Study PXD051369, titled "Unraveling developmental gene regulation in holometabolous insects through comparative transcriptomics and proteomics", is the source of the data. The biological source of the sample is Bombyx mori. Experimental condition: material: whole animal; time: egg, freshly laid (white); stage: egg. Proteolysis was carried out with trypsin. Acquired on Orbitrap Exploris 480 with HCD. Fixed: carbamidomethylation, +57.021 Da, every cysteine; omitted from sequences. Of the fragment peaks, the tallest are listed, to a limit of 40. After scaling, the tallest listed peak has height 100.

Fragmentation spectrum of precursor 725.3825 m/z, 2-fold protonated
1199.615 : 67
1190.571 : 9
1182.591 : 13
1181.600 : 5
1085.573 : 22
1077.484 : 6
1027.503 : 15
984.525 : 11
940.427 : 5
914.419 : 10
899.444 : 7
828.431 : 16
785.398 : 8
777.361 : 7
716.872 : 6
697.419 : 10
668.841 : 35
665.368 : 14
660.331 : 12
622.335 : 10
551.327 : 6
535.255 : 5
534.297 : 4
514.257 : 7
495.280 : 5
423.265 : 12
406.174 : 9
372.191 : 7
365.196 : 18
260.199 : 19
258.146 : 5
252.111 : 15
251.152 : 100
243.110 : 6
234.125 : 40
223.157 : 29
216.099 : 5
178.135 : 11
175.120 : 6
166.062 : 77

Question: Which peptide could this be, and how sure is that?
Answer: {"IHNTK(+27.99)YNQYLK": 0.90}

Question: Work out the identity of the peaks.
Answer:
mz,ion
260.199,y2
423.265,y3
551.327,y4
665.368,y5
828.431,y6
984.525,y7
1085.573,y8
1199.615,y9
668.841,y10^2
251.152,b2
365.196,b3
622.335,b5
785.398,b6
899.444,b7
1027.503,b8
514.257,b8^2
1190.571,b9
534.297,y4-17
1181.600,y9-18
1182.591,y9-17
660.331,y10-17^2
223.157,a2
716.872,precursor-17^2
216.099,internal NT
243.110,internal NQ
252.111,internal HN
258.146,internal TK(+27.99)
372.191,internal NTK(+27.99)
406.174,internal YNQ
535.255,internal NTK(+27.99)Y